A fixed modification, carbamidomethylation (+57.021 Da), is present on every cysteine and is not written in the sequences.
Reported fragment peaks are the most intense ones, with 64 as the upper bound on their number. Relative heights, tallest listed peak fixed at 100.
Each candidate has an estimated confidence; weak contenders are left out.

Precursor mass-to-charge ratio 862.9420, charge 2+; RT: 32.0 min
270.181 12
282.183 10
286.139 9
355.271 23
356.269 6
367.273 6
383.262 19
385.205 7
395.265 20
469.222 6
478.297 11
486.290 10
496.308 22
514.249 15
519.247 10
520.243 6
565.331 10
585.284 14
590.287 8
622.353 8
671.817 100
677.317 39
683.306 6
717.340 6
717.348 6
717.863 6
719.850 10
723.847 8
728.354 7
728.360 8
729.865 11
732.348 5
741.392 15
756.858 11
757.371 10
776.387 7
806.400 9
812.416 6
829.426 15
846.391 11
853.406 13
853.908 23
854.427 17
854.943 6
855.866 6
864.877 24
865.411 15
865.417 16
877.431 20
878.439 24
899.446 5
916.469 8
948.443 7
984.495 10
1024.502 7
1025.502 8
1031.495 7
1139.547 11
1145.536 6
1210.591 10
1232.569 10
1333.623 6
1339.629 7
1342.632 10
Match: LVGLPTCPQDASPEIK [probable, 90%]
Modifications: only the fixed ones | Chemical formula: C75H125N19O25S | Precursor mass error: -7.0 ppm | Share of listed intensity explained: 31% | Residues the ladder does not order: P5-C7, P8-S12, P13-K16
Peak labels:
  486.290 y4
  984.495 y9
  1342.632 y12 +PTC
  671.817 y12^2
  728.360 y13^2 +L
  756.858 y14^2 +G
  806.400 y15^2 +V
  270.181 b3 +LVG
  383.262 b4 +L
  741.392 b7 +PTC
  719.850 y13-NH3^2
  355.271 a4
  854.427 precursor-NH3^2

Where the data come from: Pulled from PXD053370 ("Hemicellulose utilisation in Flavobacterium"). This one is from Flavobacterium sp. F52. Cultures harvested at mid-late growth, lysed by boiling in LDS buffer, single SDS-PAGE gel band excised, reduced/alkylated, trypsin digested; nanoLC-ESI-MS/MS on Orbitrap Fusion, 60 min gradient, 25 cm column; MaxQuant LFQ. The sample: material: whole cells; medium: minimal A medium with glucose. Cleaved with trypsin. Spectra were acquired on Orbitrap Fusion.